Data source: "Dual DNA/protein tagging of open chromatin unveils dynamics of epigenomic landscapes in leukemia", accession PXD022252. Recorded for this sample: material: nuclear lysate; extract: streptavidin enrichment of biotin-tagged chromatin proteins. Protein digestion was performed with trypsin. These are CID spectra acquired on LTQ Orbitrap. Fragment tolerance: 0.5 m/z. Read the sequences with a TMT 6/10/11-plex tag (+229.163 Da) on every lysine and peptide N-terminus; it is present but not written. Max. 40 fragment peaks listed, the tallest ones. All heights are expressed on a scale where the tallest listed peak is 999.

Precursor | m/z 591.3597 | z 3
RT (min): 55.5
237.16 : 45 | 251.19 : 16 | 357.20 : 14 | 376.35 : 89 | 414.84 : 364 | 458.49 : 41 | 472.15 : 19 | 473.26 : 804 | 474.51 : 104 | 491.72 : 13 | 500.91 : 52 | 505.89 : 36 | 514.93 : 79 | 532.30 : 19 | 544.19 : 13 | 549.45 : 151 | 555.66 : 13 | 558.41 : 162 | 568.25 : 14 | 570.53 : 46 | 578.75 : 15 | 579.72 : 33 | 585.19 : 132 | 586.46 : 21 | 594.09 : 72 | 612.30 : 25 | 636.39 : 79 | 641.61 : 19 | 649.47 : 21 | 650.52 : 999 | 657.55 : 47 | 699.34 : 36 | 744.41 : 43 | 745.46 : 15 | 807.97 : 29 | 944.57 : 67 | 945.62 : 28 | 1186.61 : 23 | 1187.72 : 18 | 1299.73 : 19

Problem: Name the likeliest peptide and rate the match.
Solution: RDIVDSLSALPK
P(correct): 0.99

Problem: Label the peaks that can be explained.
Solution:
y2++ 237.16
y1 376.35
b5++ 414.84
b6++ 458.49
y2 or a2 473.26
b7-H2O++ 505.89
b7++ 514.93
b8-H2O++ 549.45
b8++ 558.41
y9++ 579.72
y3 586.46
b9++ 594.09
y10++ 636.39
b10++ 650.52
y4 657.55
b11++ 699.34
y5 744.41
y5 isotope 745.46
y7 944.57
y7 isotope 945.62
b9 1186.61
b9 isotope 1187.72
b10 1299.73

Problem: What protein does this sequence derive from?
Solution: Nuclear RNA export factor 2 (NXF2, Q9GZY0), residues 465 to 476.

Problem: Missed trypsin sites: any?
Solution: 1 (after R1).

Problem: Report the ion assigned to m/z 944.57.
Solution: m/z: 944.57 | Ion: y7 | Description: the last 7 residues (SLSALPK), charge 1+

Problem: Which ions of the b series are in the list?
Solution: b5, b6, b7, b8, b9, b10 and b11.